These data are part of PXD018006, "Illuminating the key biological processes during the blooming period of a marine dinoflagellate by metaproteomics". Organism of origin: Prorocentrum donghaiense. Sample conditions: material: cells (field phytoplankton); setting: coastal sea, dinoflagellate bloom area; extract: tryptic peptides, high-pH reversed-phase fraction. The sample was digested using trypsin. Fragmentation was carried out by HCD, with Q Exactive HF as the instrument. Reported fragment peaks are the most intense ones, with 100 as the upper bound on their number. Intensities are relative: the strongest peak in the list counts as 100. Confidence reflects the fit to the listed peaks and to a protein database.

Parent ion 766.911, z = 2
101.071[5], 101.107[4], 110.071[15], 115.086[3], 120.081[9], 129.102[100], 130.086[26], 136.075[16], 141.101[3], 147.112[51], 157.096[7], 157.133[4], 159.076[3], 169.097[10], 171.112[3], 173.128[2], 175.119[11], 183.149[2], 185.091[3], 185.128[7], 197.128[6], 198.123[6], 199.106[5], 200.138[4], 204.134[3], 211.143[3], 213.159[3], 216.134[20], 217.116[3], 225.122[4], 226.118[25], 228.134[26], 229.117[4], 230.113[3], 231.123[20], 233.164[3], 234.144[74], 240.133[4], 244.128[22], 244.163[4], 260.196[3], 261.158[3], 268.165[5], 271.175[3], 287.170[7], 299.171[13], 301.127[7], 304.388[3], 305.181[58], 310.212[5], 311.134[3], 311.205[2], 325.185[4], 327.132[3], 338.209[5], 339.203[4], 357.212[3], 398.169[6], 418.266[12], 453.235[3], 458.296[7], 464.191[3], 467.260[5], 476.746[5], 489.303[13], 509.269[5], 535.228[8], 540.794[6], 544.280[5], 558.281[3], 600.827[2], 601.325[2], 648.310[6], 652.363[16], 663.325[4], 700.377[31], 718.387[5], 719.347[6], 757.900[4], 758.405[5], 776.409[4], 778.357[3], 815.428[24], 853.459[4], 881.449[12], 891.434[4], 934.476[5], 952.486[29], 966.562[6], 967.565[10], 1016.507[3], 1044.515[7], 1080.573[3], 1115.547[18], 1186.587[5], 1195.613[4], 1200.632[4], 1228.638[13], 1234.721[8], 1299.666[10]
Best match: [Gln->pyro-Glu]-QLIDKHYYAIASK, 0.99
Monoisotopic mass: 1531.8035 Da
Share of listed intensity explained: 71%
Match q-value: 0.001
Neutral mass: 1531.807 Da
Stretches of unproven order: Q1-L2
Ion assignments: {"y1": 147.112, "y2": 234.144, "y3": 305.181, "y4": 418.266, "y5": 489.303, "y6": 652.363, "y7": 815.428, "y8": 952.486, "y8^2": 476.746, "y9": 1080.573, "y9^2": 540.794, "y10": 1195.613, "b2": 225.122, "b3": 338.209, "b4": 453.235, "b6": 718.387, "b7": 881.449, "b8": 1044.515, "b9": 1115.547, "b9^2": 558.281, "b10": 1228.638, "b11": 1299.666, "y1-H2O": 129.102, "y1-NH3": 130.086, "y2-H2O": 216.134, "y2-NH3": 217.116, "y3-H2O": 287.170, "y8-H2O": 934.476, "b6-H2O": 700.377, "a2": 197.128, "a3": 310.212, "a7": 853.459, "a10": 1200.632, "precursor-H2O^2": 757.900, "internal-AI-CO": 157.133, "internal-AS": 159.076, "internal-AI": 185.128, "internal-ID": 229.117, "internal-DK": 244.128, "internal-HY": 301.127, "internal-YY": 327.132, "internal-IDK": 357.212, "internal-YYA": 398.169, "internal-HYY": 464.191, "internal-HYYA": 535.228, "Q immonium": 101.071, "K immonium": 101.107, "H immonium": 110.071, "Y immonium": 136.075, "precursor-H2O^2 isotope": 758.405}